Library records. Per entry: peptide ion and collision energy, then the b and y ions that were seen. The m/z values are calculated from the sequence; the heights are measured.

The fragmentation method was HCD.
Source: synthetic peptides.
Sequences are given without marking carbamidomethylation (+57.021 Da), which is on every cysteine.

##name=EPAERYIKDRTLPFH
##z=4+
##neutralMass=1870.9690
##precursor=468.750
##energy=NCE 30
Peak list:
(156.077,93) (y1)
(303.145,4) (y2)
(385.719,11) (y6++)
(400.198,14) (y3)
(443.233,14) (y7++)
(482.605,39) (y11+++)
(507.280,54) (y8++)
(525.619,39) (y12+++)
(549.298,100) (y13+++)
(563.822,11) (y9++)
(572.974,7) (b14+++)
(581.649,14) (y14+++)
(645.354,4) (y10++)

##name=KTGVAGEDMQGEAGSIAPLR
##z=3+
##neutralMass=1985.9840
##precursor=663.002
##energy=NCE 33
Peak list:
(175.119,19) (y1)
(385.256,37) (y3)
(386.240,9) (b4)
(456.293,66) (y4)
(457.277,17) (b5)
(569.377,30) (y5)
(643.341,4) (b7)
(656.409,31) (y6)
(713.430,100) (y7)
(758.368,37) (b8)
(784.468,58) (y8)
(889.408,20) (b9)
(913.510,12) (y9)
(970.532,41) (y10)
(1017.467,17) (b10)
(1074.488,12) (b11)

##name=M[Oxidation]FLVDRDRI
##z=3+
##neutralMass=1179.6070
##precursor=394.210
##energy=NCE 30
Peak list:
(280.169,100) (y4++)
(288.203,4) (y2)
(295.111,3) (b2)
(337.683,10) (y5++)
(387.217,38) (y6++)
(408.195,3) (b3)
(443.759,42) (y7++)
(517.293,18) (y8++)
(674.358,2) (y5)

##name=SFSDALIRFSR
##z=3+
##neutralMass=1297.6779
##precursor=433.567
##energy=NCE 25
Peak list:
(235.108,5) (b2)
(431.767,12) (y7++)
(489.280,7) (y8++)
(532.796,100) (y9++)
(606.330,6) (y10++)

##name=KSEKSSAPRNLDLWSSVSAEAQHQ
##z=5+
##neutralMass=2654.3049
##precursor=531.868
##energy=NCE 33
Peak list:
(147.076,16) (y1)
(173.092,8) (b3++)
(216.134,1) (b2)
(242.119,4) (y4++)
(284.135,61) (y2)
(306.640,2) (y5++)
(342.159,4) (y6++)
(345.177,3) (b3)
(385.675,8) (y7++)
(412.194,11) (y3)
(438.565,14) (b12+++)
(473.272,5) (b4)
(476.260,9) (b13+++)
(483.231,40) (y4)
(538.286,19) (b14+++)
(543.289,2) (b10++)
(567.297,4) (b15+++)
(599.831,3) (b11++)
(612.274,38) (y5)
(657.344,44) (b12++)
(658.341,12) (b18+++)
(683.311,21) (y6)
(713.886,100) (b13++)
(718.373,2) (b7)
(770.343,35) (y7)
(806.926,18) (b14++)
(850.442,11) (b15++)
(869.411,2) (y8)
(893.958,10) (b16++)

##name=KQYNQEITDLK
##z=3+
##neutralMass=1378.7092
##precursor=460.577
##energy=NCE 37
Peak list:
(147.113,53) (y1)
(257.161,12) (b2)
(260.197,100) (y2)
(267.637,8) (b4++)
(295.181,1) (y5++)
(331.666,2) (b5++)
(375.224,22) (y3)
(420.224,19) (b3)
(476.271,58) (y4)
(534.267,10) (b4)
(589.356,32) (y5)
(662.326,7) (b5)
(718.398,7) (y6)
(791.368,4) (b6)

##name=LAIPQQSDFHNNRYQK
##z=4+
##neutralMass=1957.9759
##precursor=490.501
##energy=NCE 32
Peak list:
(147.113,10) (y1)
(185.128,51) (b2)
(275.171,2) (y2)
(298.213,7) (b3)
(320.498,1) (y7+++)
(354.693,1) (y5++)
(369.521,4) (y8+++)
(395.265,1) (b4)
(411.714,3) (y6++)
(436.874,2) (y10+++)
(438.235,3) (y3)
(480.244,18) (y7++)
(522.247,2) (y12+++)
(553.778,45) (y8++)
(554.597,100) (y13+++)
(592.292,3) (y14+++)
(594.336,3) (y4)
(611.292,8) (y9++)
(654.808,33) (y10++)
(708.379,10) (y5)
(718.837,35) (y11++)
(782.866,19) (y12++)
(822.422,26) (y6)
(831.393,23) (y13++)
(959.481,6) (y7)
(1106.549,4) (y8)
(1308.608,2) (y10)

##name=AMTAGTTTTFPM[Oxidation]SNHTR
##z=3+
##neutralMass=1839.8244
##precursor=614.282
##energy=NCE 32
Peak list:
(175.119,14) (y1)
(203.085,42) (b2)
(276.167,8) (y2)
(304.133,19) (b3)
(413.226,8) (y3)
(429.698,62) (y7++)
(503.232,16) (y8++)
(527.268,7) (y4)
(553.756,5) (y9++)
(604.280,6) (y10++)
(654.804,8) (y11++)
(705.328,3) (y12++)
(733.838,12) (y13++)
(761.336,8) (y6)
(769.357,6) (y14++)
(819.881,7) (y15++)
(858.389,100) (y7)
(1005.457,22) (y8)
(1106.505,15) (y9)
(1207.552,8) (y10)
(1308.600,2) (y11)

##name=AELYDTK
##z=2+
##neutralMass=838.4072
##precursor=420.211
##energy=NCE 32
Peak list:
(147.113,89) (y1)
(201.087,58) (b2)
(248.160,100) (y2)
(363.187,52) (y3)
(526.251,45) (y4)
(639.335,59) (y5)
(768.377,15) (y6)